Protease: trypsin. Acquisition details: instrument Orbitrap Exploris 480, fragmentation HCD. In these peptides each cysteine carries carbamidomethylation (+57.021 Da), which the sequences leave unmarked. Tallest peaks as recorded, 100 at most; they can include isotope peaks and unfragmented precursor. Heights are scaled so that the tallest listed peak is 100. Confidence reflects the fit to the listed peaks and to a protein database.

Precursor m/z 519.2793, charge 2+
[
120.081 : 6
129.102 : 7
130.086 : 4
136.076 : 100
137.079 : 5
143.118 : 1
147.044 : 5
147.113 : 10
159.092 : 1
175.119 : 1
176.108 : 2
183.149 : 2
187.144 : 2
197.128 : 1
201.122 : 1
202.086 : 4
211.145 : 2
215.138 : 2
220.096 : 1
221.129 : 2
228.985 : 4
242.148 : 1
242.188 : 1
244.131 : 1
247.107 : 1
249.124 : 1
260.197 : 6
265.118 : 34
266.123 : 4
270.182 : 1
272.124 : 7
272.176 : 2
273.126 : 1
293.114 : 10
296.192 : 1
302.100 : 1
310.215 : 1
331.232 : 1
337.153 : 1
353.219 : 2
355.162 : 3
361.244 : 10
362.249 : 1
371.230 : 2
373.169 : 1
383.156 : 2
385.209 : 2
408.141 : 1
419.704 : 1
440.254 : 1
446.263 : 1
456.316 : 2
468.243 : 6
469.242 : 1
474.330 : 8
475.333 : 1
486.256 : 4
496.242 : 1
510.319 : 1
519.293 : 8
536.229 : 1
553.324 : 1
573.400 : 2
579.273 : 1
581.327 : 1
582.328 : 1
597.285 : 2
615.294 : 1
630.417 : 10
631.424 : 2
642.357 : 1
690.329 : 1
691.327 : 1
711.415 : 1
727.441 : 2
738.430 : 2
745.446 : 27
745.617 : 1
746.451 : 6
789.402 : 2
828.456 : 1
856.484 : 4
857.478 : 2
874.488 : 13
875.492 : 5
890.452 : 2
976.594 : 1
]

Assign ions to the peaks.
129.102: y1-H2O, 130.086: y1-NH3, 136.076: imm(Y), 137.079: imm(Y) isotope, 147.113: y1, 187.144: int LT-CO, 197.128: int LT-H2O, 215.138: int LT, 242.188: y2-H2O, 260.197: y2, 265.118: a2, 266.123: a2 isotope, 270.182: int GVL, 272.124: int N(deam)GV, 273.126: int N(deam)GV isotope, 293.114: b2, 302.100: int EN(deam)G, 361.244: y3, 362.249: y3 isotope, 371.230: int GVLT, 385.209: int N(deam)GVL, 408.141: b3, 456.316: y4-H2O, 474.330: y4, 475.333: y4 isotope, 573.400: y5, 630.417: y6, 631.424: y6 isotope, 727.441: y7-H2O, 745.446: y7, 746.451: y7 isotope, 856.484: y8-H2O, 874.488: y8, 875.492: y8 isotope

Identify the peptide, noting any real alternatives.
* YEN(deam)GVLTLK | 0.99

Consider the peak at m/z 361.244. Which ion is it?
The peak at m/z 361.244 comes from y3, that is, the last 3 residues (TLK), charge 1+.

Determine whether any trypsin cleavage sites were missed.
Missed cleavages: none.

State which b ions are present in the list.
b2 and b3.

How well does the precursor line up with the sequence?
0.0 ppm, based on a calculated m/z of 519.2793.